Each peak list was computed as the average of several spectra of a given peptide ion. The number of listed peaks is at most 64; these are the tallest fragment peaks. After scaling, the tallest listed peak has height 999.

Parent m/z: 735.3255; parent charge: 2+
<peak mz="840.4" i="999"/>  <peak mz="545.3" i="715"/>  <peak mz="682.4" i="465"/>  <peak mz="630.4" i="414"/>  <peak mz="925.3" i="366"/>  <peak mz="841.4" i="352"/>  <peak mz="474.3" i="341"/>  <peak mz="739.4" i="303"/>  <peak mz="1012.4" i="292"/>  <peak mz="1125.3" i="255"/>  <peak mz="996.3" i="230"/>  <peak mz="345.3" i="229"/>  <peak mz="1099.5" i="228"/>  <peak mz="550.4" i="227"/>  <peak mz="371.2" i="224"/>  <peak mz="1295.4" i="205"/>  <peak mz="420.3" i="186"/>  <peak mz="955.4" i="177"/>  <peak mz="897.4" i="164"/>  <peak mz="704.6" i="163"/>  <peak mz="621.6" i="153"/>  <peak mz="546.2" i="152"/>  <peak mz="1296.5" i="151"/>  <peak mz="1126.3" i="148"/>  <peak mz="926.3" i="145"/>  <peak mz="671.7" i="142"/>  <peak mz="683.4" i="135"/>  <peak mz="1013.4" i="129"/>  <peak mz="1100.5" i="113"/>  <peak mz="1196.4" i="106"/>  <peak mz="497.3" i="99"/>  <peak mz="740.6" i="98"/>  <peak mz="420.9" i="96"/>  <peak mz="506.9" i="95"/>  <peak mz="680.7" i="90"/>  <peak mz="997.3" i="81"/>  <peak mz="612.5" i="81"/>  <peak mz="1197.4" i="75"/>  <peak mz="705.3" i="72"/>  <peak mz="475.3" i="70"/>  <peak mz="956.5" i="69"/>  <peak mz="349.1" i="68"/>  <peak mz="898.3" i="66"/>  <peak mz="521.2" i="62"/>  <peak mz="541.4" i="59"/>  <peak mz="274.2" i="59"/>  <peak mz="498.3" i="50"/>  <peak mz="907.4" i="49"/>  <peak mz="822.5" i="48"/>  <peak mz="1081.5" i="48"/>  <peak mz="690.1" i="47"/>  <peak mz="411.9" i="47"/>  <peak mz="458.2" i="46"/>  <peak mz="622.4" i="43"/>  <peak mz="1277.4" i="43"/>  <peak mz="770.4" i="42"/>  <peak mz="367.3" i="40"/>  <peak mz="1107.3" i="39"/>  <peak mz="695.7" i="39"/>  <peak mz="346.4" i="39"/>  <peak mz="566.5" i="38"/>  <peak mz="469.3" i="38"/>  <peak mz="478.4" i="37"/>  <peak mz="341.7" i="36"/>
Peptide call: E(-18.01)VC(+57.02)SGDTGHAEAVR, 99%
Mods: cyclisation to pyroglutamate on E1 and carbamidomethylation on C3
Elemental formula: C58H92N20O23S
Matched intensity: 83%
Source protein: Peptide methionine sulfoxide reductase MsrA (msrA, P0A744)
Location: 85-98
Order not fixed by the main ion series: E1-V2
Peak annotations: 274.2 -> y2, 345.3 -> y3, 474.3 -> y4, 545.3 -> y5, 682.4 -> y6, 739.4 -> y7, 840.4 -> y8, 420.9 -> y8++, 955.4 -> y9, 478.4 -> y9++, 1012.4 -> y10, 506.9 -> y10++, 1099.5 -> y11, 550.4 -> y11++, 630.4 -> y12++, 371.2 -> b3, 458.2 -> b4, 925.3 -> b9, 996.3 -> b10, 1125.3 -> b11, 1196.4 -> b12, 1295.4 -> b13, 822.5 -> y8-H2O, 469.3 -> y9-H2O++, 1081.5 -> y11-H2O, 497.3 -> b5-H2O, 770.4 -> b8-H2O, 907.4 -> b9-H2O, 1107.3 -> b11-H2O, 1277.4 -> b13-H2O, 475.3 -> y4 isotope, 546.2 -> y5 isotope, 683.4 -> y6 isotope, 740.6 -> y7 isotope, 841.4 -> y8 isotope, 926.3 -> b9 isotope, 956.5 -> y9 isotope, 997.3 -> b10 isotope, 1013.4 -> y10 isotope, 1100.5 -> y11 isotope, 1126.3 -> b11 isotope, 1197.4 -> b12 isotope, 1296.5 -> b13 isotope

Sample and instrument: Organism of origin: Escherichia coli. The data were collected using CID fragmentation. The fragment scans are low resolution (about ±0.5 m/z).